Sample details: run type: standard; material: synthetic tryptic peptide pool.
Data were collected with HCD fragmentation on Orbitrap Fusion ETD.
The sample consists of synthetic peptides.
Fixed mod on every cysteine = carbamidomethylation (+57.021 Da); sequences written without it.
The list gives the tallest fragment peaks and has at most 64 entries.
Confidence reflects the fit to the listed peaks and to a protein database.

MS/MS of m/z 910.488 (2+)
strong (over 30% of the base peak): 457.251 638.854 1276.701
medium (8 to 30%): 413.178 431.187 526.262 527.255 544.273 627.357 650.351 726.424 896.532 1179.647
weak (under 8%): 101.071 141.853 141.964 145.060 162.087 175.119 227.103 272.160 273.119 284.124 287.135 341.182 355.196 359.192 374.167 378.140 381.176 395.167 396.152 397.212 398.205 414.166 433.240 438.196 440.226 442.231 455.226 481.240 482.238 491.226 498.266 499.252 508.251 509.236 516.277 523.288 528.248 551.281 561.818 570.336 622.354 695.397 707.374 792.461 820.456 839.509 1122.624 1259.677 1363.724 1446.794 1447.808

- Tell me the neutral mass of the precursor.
  (m/z − 1.00728) × 2 = 1818.961 Da.

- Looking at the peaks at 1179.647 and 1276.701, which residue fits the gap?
  A gap of 97.054 fits proline (P), residue mass 97.053.

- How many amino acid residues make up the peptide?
  Peptide length = 19 residues.

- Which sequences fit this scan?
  {"SGQTGLPGPEGIVGIPGQR": "99%"}

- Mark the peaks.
  y1	175.119
y4	457.251
y5	570.336
y6	627.357
y7	726.424
y8	839.509
y9	896.532
y11	1122.624
y11 2+	561.818
y12	1179.647
y13	1276.701
y13 2+	638.854
y14 2+	695.397
y15	1446.794
b2	145.060
b3	273.119
b4	374.167
b5	431.187
b6	544.273
b15	1363.724
y4-NH3	440.226
y13-NH3	1259.677
b5-H2O	413.178
b5-NH3	414.166
b6-H2O	526.262
a6	516.277
int. PE	227.103
int. TGL	272.160
int. GPE	284.124
int. GQT	287.135
int. PGPE	381.176
int. PEGI	397.212
int. PGPEG	438.196
int. PGPEGI	551.281
immonium Q	101.071
y15 13C	1447.808